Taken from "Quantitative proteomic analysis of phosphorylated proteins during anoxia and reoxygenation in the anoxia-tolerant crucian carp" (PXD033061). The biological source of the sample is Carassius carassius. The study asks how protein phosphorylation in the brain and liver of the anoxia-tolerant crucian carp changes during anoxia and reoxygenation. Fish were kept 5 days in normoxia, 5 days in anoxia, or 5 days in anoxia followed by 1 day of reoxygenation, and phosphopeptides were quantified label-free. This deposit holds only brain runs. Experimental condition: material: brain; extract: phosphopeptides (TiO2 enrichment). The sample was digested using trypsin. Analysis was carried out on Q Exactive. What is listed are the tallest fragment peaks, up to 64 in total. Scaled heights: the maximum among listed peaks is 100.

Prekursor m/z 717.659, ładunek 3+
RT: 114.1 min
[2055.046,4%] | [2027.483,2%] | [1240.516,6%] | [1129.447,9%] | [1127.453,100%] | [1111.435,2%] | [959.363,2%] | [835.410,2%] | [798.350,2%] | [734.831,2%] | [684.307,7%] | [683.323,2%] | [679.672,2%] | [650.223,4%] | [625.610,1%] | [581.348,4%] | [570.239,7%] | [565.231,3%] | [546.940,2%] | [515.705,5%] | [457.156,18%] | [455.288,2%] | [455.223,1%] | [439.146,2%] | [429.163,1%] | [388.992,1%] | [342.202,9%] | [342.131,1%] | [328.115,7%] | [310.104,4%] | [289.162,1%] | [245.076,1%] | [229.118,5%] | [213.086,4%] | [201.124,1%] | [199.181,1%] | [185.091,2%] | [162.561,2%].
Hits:
1. DPDEIIDLIPAC(cam)DHEENR	firm
Modifications: carbamidomethylation on C12
Protein: Synaptophysin b (sypb, A0A6P6J079)
Residues: 167-184
Precursor neutral mass: 2149.955 Da
Marked peaks: 1127.45 y9; 457.16 b4; 342.20 internal IID; 570.24 b5; 328.12 b3; 684.31 y5; 515.71 y8^2; 229.12 internal ID; 213.09 b2; 310.10 b3-18; 798.35 b7; 734.83 y12^2; 185.09 a2; 439.15 b4-18; 959.36 y7; 683.32 b6; 455.29 internal IIDL; 245.08 internal DE; 429.16 a4; 289.16 y2; 342.13 internal PDE; 201.12 internal ID-28